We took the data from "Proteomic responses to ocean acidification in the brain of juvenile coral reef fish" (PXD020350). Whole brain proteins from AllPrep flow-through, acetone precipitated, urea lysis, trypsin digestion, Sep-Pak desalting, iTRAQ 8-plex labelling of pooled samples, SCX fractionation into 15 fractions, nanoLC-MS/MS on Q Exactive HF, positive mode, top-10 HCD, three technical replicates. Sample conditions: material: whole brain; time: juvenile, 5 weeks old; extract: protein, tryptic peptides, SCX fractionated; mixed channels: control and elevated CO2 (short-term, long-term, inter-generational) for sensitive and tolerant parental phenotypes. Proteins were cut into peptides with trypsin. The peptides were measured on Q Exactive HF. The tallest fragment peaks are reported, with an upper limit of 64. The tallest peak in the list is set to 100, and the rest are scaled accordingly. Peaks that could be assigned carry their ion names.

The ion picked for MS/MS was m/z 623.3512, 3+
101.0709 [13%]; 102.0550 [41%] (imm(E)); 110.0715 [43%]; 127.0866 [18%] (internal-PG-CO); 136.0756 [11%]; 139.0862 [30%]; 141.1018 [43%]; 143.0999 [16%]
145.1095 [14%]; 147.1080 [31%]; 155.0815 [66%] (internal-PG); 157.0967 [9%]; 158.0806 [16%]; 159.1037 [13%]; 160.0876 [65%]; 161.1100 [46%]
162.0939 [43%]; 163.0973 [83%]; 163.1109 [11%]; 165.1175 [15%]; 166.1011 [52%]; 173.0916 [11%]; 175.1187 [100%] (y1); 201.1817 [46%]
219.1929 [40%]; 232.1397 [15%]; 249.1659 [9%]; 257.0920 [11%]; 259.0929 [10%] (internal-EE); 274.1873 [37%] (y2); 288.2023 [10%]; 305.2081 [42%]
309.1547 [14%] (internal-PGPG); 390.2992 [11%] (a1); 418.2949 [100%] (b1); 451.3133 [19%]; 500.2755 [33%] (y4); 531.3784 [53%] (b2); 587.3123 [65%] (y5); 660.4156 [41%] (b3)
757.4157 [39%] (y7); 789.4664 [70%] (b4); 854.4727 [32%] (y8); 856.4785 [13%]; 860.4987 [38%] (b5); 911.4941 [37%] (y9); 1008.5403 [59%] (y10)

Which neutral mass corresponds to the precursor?
The m/z less the proton mass (1.00728), all multiplied by 3, is 1867.032 Da.

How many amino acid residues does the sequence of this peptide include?
Peptide length = 15 residues.

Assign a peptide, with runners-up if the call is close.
{"(itraq8)-IIEEAPGPGISPEVR": "99%"}

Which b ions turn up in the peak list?
b1, b2, b3, b4 and b5.

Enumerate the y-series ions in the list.
y1, y2, y4, y5, y7, y8, y9 and y10.

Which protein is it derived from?
Methylcrotonoyl-CoA carboxylase subunit alpha, mitochondrial (A0A3Q1F6I0), residues 274 to 288; the same sequence is also encoded elsewhere (other genes: 1).